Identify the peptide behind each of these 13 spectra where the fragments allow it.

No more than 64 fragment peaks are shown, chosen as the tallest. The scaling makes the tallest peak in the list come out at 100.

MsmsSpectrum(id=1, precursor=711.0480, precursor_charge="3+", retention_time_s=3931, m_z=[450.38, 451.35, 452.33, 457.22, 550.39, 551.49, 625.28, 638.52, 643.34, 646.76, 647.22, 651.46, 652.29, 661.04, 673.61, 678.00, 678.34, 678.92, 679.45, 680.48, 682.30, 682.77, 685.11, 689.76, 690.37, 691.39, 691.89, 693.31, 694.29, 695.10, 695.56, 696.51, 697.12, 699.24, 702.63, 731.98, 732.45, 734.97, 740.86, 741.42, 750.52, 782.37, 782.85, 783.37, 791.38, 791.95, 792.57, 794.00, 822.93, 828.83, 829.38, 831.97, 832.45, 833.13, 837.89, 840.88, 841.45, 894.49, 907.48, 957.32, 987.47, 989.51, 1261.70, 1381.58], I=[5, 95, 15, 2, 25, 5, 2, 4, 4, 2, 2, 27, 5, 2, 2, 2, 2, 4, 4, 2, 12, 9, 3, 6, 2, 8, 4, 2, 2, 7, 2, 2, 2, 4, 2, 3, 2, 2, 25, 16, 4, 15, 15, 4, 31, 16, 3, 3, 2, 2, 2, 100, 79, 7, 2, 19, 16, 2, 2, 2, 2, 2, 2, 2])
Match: TVAGGAWTYNTTSAVTVK[+304.2071] (confidence 90%)
Error: -2.8 ppm; Protein: Large ribosomal subunit protein eL43 (RPL37A, P61513); Organism: Homo sapiens
Interpreted peaks: y(1)+ 451.35, y(1)+ 13C 452.33, b(6)+ 457.22, y(2)+ 550.39, y(2)+ 13C 551.49, b(7)+ 643.34, y(3)+ 651.46, y(3)+ 13C 652.29, b(14)-H2O++ 682.30, b(14)++ 691.39, b(15)-H2O++ 731.98, b(15)++ 740.86, y(4)+ 750.52, b(16)-H2O++ 782.37, b(16)++ 791.38, b(17)-H2O++ 831.97, y(12)++ 837.89, b(17)++ 840.88, b(9)+ 907.48, b(14)+ 1381.58

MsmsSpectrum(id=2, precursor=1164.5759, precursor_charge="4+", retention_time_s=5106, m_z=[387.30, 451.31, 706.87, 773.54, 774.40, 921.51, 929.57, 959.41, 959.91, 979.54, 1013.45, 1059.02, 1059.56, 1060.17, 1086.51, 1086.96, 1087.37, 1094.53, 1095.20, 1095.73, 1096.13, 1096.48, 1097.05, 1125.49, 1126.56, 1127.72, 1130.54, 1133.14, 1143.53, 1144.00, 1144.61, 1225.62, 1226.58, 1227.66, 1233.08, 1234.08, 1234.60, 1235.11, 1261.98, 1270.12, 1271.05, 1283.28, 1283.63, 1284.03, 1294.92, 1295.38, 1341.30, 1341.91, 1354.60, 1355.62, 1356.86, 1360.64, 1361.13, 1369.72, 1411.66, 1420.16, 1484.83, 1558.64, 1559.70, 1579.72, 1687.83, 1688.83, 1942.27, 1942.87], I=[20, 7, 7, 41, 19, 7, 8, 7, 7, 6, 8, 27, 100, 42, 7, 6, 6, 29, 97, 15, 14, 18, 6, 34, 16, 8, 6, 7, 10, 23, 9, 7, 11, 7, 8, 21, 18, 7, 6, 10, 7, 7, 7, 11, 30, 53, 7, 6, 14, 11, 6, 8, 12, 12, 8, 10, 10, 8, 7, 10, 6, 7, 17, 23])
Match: [+304.2071]-AYSQEEITQGFEETGDTLYAPYSTHFQLQN[+0.9840]QPPQK[+304.2071] (confidence 65%); [+304.2071]-AYSQEEITQGFEETGDTLYAPYSTHFQLQNQ[+0.9840]PPQK[+304.2071] (confidence 15%); [+304.2071]-AYSQEEITQGFEETGDTLYAPYSTHFQLQ[+0.9840]NQPPQK[+304.2071] (confidence 10%)
Localization is not certain.
Protein: Retinoic acid-induced protein 3 (GPRC5A, Q8NFJ5); Organism: Homo sapiens
Interpreted peaks, assuming the first: y(4)++ 387.30, y(1)+ 451.31, y(4)+ 773.54, y(4)+ 13C 774.40, y(13)++ 929.57, b(14)++ 959.41, y(15)++ 1059.56, b(17)-H2O++ 1086.96, y(16)++ 1095.20, b(17)++ 1096.48, b(7)+ 1125.49, b(7)+ 13C 1126.56, b(18)-H2O++ 1143.53, b(8)+ 1226.58, b(8)+ 13C 1227.66, y(18)++ 1233.08, b(19)++ 1234.08, y(19)++ 1284.03, y(31)-H2O+++ 1295.38, y(20)++ 1341.30, b(9)+ 1354.60, b(9)+ 13C 1355.62, y(21)-H2O++ 1360.64, y(21)++ 1369.72, b(10)+ 1411.66, y(22)++ 1420.16, y(23)++ or b(24)-H2O++ 1484.83, b(11)+ 1558.64, b(11)+ 13C 1559.70, b(12)+ 1687.83, b(12)+ 13C 1688.83, b(31)++ or y(31)-H2O++ 1942.27

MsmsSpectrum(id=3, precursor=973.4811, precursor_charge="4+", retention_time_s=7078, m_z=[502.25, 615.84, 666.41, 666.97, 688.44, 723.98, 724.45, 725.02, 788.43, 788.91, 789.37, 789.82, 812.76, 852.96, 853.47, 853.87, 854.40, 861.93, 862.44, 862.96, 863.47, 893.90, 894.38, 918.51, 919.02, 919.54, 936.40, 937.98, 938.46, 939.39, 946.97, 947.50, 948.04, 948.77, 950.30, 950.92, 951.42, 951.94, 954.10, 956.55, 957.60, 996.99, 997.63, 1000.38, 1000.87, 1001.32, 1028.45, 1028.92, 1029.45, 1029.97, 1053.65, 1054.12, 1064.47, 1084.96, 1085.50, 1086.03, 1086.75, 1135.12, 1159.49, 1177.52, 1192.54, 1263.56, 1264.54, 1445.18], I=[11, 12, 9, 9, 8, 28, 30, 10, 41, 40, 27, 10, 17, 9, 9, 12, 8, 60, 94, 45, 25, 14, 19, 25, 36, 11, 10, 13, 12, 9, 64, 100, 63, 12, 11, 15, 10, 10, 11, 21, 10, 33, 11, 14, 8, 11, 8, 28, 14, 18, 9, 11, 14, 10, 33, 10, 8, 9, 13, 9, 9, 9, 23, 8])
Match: FQSSAVMALQEAC[+57.0215]EAYLVGLFEDTNLC[+57.0215]AIHAK[+304.2071] (confidence 90%)
Error: -1.6 ppm; Protein: Histone H3.1 (H3C1, P68431); Organism: Homo sapiens
Interpreted peaks: y(9)++ 666.41, y(11)++ 788.43, y(12)++ 862.44, b(16)++ 893.90, b(9)-NH3+ or y(13)++ 918.51, y(14)++ 946.97, b(17)++ 950.30, y(15)++ 996.99, b(19)++ 1028.45, b(20)++ 1085.50, b(11)+ 1192.54, b(12)+ 1263.56

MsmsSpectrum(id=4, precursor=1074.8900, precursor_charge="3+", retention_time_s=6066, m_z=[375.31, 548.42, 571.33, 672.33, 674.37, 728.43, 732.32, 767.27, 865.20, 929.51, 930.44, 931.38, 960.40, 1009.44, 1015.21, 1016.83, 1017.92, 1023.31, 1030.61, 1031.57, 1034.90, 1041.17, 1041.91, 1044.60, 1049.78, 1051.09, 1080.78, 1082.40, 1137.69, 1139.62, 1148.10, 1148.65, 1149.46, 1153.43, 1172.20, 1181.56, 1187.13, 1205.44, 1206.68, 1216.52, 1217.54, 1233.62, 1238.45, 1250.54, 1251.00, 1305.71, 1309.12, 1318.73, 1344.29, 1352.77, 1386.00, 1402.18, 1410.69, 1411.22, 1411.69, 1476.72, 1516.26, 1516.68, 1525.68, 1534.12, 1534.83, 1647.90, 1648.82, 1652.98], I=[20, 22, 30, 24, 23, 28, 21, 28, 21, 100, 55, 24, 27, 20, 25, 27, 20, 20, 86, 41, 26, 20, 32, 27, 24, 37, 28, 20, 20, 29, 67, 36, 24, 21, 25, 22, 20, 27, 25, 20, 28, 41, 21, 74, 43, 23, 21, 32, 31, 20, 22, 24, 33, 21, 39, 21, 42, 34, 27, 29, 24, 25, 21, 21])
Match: [+304.2071]-SGVISDTELQQALSNGTWTPFN[+0.9840]PVTVR (confidence 40%); [+304.2071]-SGVISDTELQQALSN[+0.9840]GTWTPFNPVTVR (confidence 35%)
Localization is not certain.
Interpreted peaks, assuming the first: y(3)+ 375.31, b(3)+ 548.42, y(5)+ 571.33, y(18)++ 1009.44, y(10)+ 1217.54, y(22)++ 1238.45, y(11)+ 1318.73

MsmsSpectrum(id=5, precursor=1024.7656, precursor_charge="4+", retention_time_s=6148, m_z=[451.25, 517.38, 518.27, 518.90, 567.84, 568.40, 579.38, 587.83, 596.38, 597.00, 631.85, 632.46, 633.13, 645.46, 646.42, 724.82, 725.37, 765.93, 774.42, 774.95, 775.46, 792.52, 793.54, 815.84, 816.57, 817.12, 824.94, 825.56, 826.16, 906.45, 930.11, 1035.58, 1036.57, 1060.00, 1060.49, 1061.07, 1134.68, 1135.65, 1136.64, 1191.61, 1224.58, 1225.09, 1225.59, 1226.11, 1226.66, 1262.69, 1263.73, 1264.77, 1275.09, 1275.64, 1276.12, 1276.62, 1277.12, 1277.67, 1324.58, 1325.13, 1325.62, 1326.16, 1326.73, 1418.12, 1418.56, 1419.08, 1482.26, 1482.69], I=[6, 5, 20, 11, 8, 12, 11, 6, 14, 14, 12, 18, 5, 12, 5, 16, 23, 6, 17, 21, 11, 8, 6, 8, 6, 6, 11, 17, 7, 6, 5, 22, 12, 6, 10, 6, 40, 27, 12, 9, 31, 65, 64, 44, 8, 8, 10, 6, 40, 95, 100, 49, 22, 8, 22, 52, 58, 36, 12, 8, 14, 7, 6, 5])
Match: [+304.2071]-VLQFNEVGAN[+0.9840]AVTPMTPENFTSC[+57.0215]GFMQQIQK[+304.2071] (confidence 85%)
Error: -1.7 ppm; Protein: Plasminogen activator inhibitor 2 (SERPINB2, P05120); Organism: Homo sapiens
Interpreted peaks: y(1)+ 451.25, b(2)+ 517.38, b(7)++ 567.84, y(2)+ 579.38, b(8)++ 596.38, b(3)+ 645.46, b(3)+ 13C 646.42, y(10)++ 765.93, b(4)-H2O+ or b(12)++ 774.42, b(4)+ 792.52, y(11)++ 816.57, b(5)+ 906.45, b(15)-H2O++ 930.11, b(6)+ 1035.58, b(6)+ 13C 1036.57, y(15)++ 1060.49, b(7)+ 1134.68, b(7)+ 13C 1135.65, b(8)+ 1191.61, y(18)++ 1224.58, b(9)+ 1262.69, y(19)++ 1275.09, y(20)++ 1325.13

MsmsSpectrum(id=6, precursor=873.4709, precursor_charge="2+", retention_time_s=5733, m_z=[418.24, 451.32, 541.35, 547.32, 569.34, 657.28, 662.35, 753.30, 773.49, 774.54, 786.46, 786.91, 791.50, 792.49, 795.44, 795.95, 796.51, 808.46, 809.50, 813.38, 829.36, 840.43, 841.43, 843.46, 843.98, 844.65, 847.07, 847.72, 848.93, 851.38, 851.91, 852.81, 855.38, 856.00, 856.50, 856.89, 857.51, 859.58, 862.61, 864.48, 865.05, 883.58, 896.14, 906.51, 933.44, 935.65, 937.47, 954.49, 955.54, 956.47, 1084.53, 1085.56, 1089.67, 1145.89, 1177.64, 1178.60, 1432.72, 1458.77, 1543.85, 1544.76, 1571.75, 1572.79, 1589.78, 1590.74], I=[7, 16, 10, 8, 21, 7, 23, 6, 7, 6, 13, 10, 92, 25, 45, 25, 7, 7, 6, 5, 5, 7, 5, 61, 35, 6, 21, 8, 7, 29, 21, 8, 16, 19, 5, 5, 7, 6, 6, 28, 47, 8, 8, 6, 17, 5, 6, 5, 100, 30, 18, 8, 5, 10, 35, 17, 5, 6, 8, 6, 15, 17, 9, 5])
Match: [+304.2071]-LEGLTDEINFLR with a sodium ion in place of a proton (+21.982 Da); the site is not settled (confidence 90%)
Protein: Keratin, type II cytoskeletal 8 (KRT8, P05787); Organism: Homo sapiens
Interpreted peaks: a(2)+ 541.35, b(2)+ 569.34, y(5)+ 662.35, y(6)-H2O+ 773.49, y(6)+ 791.50, y(6)+ 13C 792.49, b(5)+ 840.43, precursor-H2O++ 864.48, y(7)+ 906.51, b(6)-H2O+ 937.47, b(6)+ 955.54, b(6)+ 13C 956.47, b(7)+ 1084.53, b(7)+ 13C 1085.56, y(10)+ 1177.64, y(10)+ 13C 1178.60, b(10)+ 1458.77, a(11)+ 1543.85, b(11)+ 1571.75, b(11)+ 13C 1572.79

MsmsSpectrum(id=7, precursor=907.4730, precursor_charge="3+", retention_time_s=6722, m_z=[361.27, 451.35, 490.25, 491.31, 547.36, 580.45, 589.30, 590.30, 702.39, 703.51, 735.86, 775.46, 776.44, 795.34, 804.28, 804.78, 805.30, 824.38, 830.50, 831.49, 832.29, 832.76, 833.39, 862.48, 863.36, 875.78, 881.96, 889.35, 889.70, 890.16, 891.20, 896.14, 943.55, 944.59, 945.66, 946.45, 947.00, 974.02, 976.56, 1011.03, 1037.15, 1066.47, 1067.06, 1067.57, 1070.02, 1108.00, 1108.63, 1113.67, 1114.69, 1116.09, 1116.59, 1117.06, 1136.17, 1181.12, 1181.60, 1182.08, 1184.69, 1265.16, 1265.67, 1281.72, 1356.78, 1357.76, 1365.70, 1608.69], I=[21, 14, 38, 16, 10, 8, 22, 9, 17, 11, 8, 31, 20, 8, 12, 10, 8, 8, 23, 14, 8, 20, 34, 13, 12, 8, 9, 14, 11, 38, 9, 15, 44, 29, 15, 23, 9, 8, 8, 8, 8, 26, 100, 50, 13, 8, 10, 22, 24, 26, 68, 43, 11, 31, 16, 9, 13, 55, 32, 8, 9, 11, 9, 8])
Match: [+304.2071]-ELDLSNN[+0.9840]C[+57.0215]LGDAGILQLVESVR (confidence 75%); [+304.2071]-ELDLSN[+0.9840]NC[+57.0215]LGDAGILQLVESVR (confidence 15%)
Localization is not certain.
Protein: Ribonuclease inhibitor (RNH1, P13489); Organism: Homo sapiens
Interpreted peaks, assuming the first: y(3)+ 361.27, y(4)+ 490.25, y(4)+ 13C 491.31, b(2)+ 547.36, y(5)+ 589.30, y(5)+ 13C 590.30, y(6)+ 702.39, y(14)++ 735.86, b(4)+ 775.46, b(4)+ 13C 776.44, b(12)-H2O++ 795.34, b(12)++ 804.28, y(7)+ 830.50, y(7)+ 13C 831.49, b(13)++ 833.39, b(5)+ 862.48, b(14)++ 889.35, y(8)+ 943.55, y(8)+ 13C 944.59, b(15)++ 946.45, b(6)+ 976.56, b(17)++ 1066.47, y(10)+ 1113.67, b(18)++ 1116.09, y(11)+ 1184.69, y(12)-H2O+ 1281.72, y(13)+ 1356.78

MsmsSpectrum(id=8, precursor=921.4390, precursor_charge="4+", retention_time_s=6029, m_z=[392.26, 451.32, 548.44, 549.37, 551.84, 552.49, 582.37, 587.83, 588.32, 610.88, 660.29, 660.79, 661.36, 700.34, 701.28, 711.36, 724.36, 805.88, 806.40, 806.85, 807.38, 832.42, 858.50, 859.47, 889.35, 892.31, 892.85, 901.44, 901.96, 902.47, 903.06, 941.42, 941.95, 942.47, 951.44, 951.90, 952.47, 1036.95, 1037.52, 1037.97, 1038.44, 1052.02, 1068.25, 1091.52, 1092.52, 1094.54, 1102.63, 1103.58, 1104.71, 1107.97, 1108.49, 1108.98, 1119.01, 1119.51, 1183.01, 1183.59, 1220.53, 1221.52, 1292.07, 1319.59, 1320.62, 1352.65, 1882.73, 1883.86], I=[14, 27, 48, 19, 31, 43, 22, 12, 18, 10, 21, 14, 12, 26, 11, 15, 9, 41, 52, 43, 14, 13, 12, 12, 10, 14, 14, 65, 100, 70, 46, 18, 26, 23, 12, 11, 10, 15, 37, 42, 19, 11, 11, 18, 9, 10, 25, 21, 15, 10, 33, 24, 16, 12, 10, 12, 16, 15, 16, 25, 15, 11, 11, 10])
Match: [+304.2071]-SPVDESGDEVQYGDVPVEN[+0.9840]GMAPFFEMK[+304.2071] (confidence 95%)
Error: -2.2 ppm; Protein: Palladin (PALLD, Q8WX93); Organism: Homo sapiens
Interpreted peaks: b(1)+ 392.26, y(1)+ 451.32, y(6)++ 551.84, y(2)+ 582.37, b(3)+ 588.32, y(3)+ 711.36, b(12)++ 805.88, b(5)+ 832.42, y(4)+ 858.50, b(14)++ 892.31, b(6)-H2O+ or y(13)++ 901.44, b(15)++ 941.42, y(14)++ 951.44, y(16)++ 1036.95, b(8)+ 1091.52, b(8)+ 13C 1092.52, y(6)+ 1102.63, y(6)+ 13C 1103.58, y(17)++ 1119.01, y(18)++ 1183.01, b(9)+ 1220.53, b(9)+ 13C 1221.52, b(10)+ 1319.59, b(10)+ 13C 1320.62

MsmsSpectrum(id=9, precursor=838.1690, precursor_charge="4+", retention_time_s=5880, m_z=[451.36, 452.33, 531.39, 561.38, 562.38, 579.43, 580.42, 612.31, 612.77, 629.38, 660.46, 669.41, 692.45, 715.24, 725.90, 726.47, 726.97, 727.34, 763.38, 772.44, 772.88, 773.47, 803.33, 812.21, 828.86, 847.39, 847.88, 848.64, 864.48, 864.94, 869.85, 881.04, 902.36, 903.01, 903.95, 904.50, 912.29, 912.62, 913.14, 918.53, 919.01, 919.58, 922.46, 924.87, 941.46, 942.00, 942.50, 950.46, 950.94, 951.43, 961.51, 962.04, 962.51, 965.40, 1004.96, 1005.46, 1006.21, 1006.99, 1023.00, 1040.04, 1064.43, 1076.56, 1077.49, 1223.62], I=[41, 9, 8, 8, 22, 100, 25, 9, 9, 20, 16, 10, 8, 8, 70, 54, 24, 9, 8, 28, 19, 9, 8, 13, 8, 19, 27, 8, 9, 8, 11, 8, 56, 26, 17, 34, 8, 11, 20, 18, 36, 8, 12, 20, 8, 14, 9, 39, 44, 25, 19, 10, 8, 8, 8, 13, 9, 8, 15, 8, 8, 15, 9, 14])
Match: [+304.2071]-LLEDGEDFNLGDALDSSNSMQ[+0.9840]TIQK[+304.2071] (confidence 45%); [+304.2071]-LLEDGEDFNLGDALDSSN[+0.9840]SMQTIQK[+304.2071] (confidence 40%)
Localization is not certain.
Protein: Keratin, type I cytoskeletal 18 (KRT18, P05783); Organism: Homo sapiens
Interpreted peaks, assuming the first: y(1)+ 451.36, y(1)+ 13C 452.33, b(2)+ 531.39, y(2)-H2O+ 561.38, y(2)-NH3+ 562.38, y(2)+ 579.43, y(2)+ 13C 580.42, b(3)+ 660.46, y(3)+ 692.45, b(10)++ 725.90, b(12)++ 812.21, y(12)++ 828.86, b(13)++ 847.39, y(13)++ 864.48, y(15)-H2O++ 941.46, y(15)++ 950.94, b(6)+ or b(15)++ 961.51, b(16)++ 1004.96, y(17)++ 1064.43, b(7)+ 1076.56, b(7)+ 13C 1077.49, b(8)+ 1223.62

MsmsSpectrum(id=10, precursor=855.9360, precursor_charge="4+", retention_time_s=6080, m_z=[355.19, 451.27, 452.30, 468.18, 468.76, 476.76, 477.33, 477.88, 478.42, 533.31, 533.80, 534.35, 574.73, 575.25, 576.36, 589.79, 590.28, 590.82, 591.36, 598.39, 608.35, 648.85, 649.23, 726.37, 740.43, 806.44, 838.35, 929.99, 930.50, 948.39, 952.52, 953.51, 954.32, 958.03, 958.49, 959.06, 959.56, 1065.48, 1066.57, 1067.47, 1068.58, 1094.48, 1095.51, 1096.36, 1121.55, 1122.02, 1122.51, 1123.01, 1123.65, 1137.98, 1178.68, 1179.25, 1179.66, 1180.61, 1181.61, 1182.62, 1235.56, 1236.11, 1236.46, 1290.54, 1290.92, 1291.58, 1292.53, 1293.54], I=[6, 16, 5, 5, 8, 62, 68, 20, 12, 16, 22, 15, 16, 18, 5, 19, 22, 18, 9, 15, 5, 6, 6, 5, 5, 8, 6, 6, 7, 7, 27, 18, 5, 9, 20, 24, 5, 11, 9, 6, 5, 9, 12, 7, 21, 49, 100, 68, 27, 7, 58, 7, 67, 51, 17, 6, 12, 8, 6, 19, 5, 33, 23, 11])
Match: [+304.2071]-SSEMN[+0.9840]VLIPTEGGDFNEFPVPEQFK[+304.2071] (confidence 25%); [+304.2071]-SSEMNVLIPTEGGDFNEFPVPEQFK[+304.2071] via the M+1 peak (confidence 25%); [+304.2071]-SSEMNVLIPTEGGDFNEFPVPEQ[+0.9840]FK[+304.2071] (confidence 15%)
Interpreted peaks, assuming the first: y(1)+ or a(2)+ 451.27, y(5)++ 476.76, b(3)-H2O+ or b(8)++ 590.28, y(2)+ 598.39, b(3)+ 608.35, y(3)+ 726.37, y(5)+ 952.52, y(14)++ 958.03, y(17)++ 1122.02, b(8)+ 1179.66, b(8)+ 13C 1180.61, b(20)++ 1235.56

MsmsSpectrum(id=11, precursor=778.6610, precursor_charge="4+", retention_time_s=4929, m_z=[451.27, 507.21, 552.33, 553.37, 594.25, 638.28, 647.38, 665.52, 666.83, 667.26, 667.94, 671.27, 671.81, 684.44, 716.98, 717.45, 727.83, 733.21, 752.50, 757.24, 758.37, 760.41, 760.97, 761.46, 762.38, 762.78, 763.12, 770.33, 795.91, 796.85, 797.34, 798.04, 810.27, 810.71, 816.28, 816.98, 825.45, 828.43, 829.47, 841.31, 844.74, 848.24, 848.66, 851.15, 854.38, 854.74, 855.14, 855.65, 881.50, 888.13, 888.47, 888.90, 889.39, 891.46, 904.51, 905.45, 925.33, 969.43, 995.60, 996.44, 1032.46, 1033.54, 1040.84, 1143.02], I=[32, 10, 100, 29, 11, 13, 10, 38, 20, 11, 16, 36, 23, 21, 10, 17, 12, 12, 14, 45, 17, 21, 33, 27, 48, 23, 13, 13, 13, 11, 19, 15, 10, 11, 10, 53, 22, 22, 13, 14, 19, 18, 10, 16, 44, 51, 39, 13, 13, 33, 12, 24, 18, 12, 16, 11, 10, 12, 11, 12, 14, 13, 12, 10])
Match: [+304.2071]-FAAYFQQGDMESN[+0.9840]GK[+304.2071]YITK[+304.2071] (confidence 98%)
Error: -1.8 ppm; Protein: Glucose-6-phosphate isomerase (GPI, P06744); Organism: Homo sapiens
Interpreted peaks: y(1)+ 451.27, y(2)+ 552.33, y(2)+ 13C 553.37, b(3)+ or y(10)+++ 594.25, y(3)-H2O+ 647.38, y(3)+ 665.52, b(9)++ 666.83, b(4)+ 757.24, b(4)+ 13C 758.37, y(8)++ 760.41, y(9)++ 825.45, y(4)+ 828.43, y(4)+ 13C 829.47, b(5)+ 904.51, b(5)+ 13C 905.45, b(6)+ 1032.46, b(15)++ 1143.02

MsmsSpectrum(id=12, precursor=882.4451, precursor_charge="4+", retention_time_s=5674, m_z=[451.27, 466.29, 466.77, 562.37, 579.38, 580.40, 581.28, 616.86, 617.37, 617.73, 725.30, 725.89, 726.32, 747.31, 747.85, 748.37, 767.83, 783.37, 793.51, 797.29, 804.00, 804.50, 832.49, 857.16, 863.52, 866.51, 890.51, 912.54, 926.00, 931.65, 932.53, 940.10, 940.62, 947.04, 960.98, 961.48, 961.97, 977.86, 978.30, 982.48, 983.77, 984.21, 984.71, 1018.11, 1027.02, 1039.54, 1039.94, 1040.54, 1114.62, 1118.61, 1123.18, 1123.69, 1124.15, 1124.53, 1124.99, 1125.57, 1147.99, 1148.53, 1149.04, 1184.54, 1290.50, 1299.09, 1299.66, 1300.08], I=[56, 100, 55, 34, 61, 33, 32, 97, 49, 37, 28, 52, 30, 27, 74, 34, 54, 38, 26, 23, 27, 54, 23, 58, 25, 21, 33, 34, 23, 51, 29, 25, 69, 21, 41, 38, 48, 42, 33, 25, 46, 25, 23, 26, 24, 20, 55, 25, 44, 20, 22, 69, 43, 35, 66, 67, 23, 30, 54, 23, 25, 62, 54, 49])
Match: unidentified

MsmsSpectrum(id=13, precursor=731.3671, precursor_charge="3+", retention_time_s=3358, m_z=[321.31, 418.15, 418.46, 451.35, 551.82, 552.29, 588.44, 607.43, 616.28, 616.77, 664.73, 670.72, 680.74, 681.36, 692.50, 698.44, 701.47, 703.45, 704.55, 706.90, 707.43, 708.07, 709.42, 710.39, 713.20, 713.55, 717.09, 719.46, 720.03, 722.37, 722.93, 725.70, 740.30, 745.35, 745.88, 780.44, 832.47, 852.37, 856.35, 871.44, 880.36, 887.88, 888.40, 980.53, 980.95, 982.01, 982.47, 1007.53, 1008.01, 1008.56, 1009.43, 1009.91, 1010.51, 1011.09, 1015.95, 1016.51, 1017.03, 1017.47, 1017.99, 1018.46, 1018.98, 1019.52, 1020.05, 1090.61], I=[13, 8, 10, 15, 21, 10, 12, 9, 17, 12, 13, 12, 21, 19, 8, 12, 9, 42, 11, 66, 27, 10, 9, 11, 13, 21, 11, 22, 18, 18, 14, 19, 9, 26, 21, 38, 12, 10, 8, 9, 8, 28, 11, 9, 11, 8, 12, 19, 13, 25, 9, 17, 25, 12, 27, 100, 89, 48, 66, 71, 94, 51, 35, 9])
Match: [+304.2071]-LAVDEEENADNNTK[+304.2071] plus a sodium ion in place of a proton (+21.982 Da), site not determined (confidence 90%)
Protein: Transferrin receptor protein 1 (TFRC, P02786); Organism: Homo sapiens
Interpreted peaks: b(1)+ 418.46, y(1)+ 451.35, y(7)++ 551.82, y(2)+ 552.29, b(3)+ 588.44, y(8)++ 616.28, y(9)++ 680.74, b(4)+ 703.45, b(4)+ 13C 704.55, b(10)++ 706.90, precursor-H2O+++ 725.70, y(10)++ 745.35, y(4)+ 780.44, b(5)+ 832.47, y(12)++ 852.37, b(13)++ 871.44, y(13)++ 887.88, b(7)+ 1090.61

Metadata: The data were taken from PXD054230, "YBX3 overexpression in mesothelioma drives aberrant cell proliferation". Derived from Homo sapiens. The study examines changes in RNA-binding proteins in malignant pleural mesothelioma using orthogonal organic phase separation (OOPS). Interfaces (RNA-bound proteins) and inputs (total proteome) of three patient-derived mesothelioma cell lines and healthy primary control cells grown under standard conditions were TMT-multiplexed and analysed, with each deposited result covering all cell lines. Recorded for this sample: material: cultured cells; mixed conditions: mesothelioma patient-derived cell lines 7T, 8T, 13T and healthy primary control cells. Proteins were subjected to digestion with trypsin. Mass spectrometer Orbitrap Fusion Lumos, fragmentation CID. Fragment tolerance: 0.5 m/z.